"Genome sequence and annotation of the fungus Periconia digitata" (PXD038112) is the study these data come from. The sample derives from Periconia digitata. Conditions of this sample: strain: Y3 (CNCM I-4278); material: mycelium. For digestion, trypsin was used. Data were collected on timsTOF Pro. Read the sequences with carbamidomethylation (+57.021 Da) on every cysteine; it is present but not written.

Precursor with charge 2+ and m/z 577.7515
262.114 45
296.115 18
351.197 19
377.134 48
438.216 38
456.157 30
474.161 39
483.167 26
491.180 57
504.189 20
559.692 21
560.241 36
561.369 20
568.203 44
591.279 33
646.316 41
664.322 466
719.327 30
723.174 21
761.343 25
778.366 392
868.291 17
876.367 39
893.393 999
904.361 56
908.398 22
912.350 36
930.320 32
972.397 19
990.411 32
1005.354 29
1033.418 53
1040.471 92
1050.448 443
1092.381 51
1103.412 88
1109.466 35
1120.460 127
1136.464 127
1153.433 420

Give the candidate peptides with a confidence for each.
NFDNPESGFK, 0.99

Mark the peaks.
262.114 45 b(2)
296.115 18 unassigned
351.197 19 y(3)
377.134 48 b(3)
438.216 38 unassigned
456.157 30 unassigned
474.161 39 b(4)-NH3
483.167 26 unassigned
491.180 57 b(4)
504.189 20 unassigned
559.692 21 unassigned
560.241 36 unassigned
561.369 20 unassigned
568.203 44 unassigned
591.279 33 unassigned
646.316 41 y(6)-H2O
664.322 466 y(6)
719.327 30 unassigned
723.174 21 unassigned
761.343 25 y(7)-NH3
778.366 392 y(7)
868.291 17 unassigned
876.367 39 y(8)-NH3
893.393 999 y(8)
904.361 56 unassigned
908.398 22 unassigned
912.350 36 unassigned
930.320 32 unassigned
972.397 19 unassigned
990.411 32 unassigned
1005.354 29 unassigned
1033.418 53 unassigned
1040.471 92 y(9)
1050.448 443 unassigned
1092.381 51 unassigned
1103.412 88 unassigned
1109.466 35 unassigned
1120.460 127 unassigned
1136.464 127 unassigned
1153.433 420 unassigned

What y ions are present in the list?
y3, y6, y7, y8 and y9.

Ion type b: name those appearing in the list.
b2, b3 and b4.

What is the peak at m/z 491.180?
Ion b(4) is the peak at m/z 491.180: the first 4 residues (NFDN), charge 1+.